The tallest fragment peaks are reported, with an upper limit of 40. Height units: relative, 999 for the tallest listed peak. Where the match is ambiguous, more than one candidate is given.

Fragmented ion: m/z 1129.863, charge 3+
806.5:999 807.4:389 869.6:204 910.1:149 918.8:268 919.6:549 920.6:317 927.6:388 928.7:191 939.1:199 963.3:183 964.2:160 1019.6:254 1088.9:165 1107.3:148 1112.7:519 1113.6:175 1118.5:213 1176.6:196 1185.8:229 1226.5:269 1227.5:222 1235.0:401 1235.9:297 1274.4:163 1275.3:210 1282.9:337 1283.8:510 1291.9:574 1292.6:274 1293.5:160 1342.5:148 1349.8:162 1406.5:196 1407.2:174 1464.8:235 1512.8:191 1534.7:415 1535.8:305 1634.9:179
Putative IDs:
1. ASTAEHSANQTNSNVNQVANDSEVITQQNSTK	probable, 90%
Calculated monoisotopic mass: 3386.5571 Da; Matched intensity: 56%; Bond coverage: 11 of 31; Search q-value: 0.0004; Neutral mass: 3386.567 Da
Matched peaks:
806.5 y7
1291.9 b25(2+)
919.6 y8
1534.7 y14
1235.0 b24(2+) or y11
807.4 y7+i
927.6 b18(2+)
1282.9 b25-H2O(2+)
920.6 y8+i
1535.8 y14+i
1464.8 y27(2+)
1185.8 b23(2+)
1176.6 b23-H2O(2+)
1406.5 b27(2+)
1512.8 b15
963.3 b19(2+)
1088.9 y20(2+)
1349.8 y12
1342.5 b26(2+)

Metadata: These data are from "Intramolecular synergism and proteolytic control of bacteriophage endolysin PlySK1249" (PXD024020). Species listed for the study: Streptococcus agalactiae FSL S3-026 and Streptococcus dysgalactiae subsp. equisimilis SK1249. The sample was digested using trypsin. Expect fragment mass errors of up to 0.5 m/z.